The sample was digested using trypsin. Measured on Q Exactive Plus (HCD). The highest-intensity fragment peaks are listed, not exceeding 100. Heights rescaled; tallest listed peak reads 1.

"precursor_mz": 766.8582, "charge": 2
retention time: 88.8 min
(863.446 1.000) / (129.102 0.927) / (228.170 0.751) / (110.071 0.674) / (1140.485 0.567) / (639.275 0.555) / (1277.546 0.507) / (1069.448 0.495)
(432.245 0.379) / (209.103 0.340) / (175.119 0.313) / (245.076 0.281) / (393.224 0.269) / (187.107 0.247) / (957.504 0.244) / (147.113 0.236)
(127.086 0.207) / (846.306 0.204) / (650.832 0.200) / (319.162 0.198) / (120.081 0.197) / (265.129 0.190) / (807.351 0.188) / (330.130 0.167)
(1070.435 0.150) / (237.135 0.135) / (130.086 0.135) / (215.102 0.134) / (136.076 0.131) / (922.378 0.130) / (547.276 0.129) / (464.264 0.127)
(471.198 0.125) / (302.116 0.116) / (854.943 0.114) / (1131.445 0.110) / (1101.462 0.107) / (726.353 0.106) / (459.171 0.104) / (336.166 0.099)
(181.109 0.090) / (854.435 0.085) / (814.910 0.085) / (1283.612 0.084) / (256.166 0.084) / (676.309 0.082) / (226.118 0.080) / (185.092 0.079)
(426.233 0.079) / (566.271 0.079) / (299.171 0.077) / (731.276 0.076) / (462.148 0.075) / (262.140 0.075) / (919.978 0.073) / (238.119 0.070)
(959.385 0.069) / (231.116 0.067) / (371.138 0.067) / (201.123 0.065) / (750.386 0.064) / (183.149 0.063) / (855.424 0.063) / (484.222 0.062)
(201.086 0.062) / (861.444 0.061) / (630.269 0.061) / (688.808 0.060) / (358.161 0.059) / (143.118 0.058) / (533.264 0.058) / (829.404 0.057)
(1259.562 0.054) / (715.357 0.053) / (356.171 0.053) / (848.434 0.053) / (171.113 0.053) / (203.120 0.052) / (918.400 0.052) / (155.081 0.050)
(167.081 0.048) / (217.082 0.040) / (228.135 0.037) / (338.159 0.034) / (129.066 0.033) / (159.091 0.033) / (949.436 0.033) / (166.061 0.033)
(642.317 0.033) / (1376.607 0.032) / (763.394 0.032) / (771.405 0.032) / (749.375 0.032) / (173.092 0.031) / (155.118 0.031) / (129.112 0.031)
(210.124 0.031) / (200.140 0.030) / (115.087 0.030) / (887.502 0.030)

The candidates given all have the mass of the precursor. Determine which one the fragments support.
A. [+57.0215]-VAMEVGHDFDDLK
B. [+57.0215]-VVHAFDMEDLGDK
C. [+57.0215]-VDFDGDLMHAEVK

B = [+57.0215]-VVHAFDMEDLGDK. Matched b and y ions by option: 4 for A, 19 for B and 3 for C.

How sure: high
Matched peaks: 110.071 imm H, 120.081 imm F, 129.102 a1, 130.086 y1-NH3, 143.118 internal-LG-CO, 147.113 y1, 171.113 internal-LG, 181.109 internal-HA-CO, 209.103 internal-HA, 217.082 internal-ED-CO, 228.170 a2, 237.135 internal-VH, 245.076 internal-ED, 256.166 b2, 262.140 y2, 319.162 y3, 356.171 internal-HAF, 358.161 internal-EDL, 393.224 b3, 432.245 y4, 464.264 b4, 471.198 internal-HAFD, 547.276 y5, 630.269 y11-H2O++, 639.275 y11++, 676.309 y6, 688.808 y12++, 726.353 b6, 807.351 y7, 922.378 y8, 1069.448 y9, 1101.462 b9, 1140.485 y10, 1277.546 y11, 1376.607 y12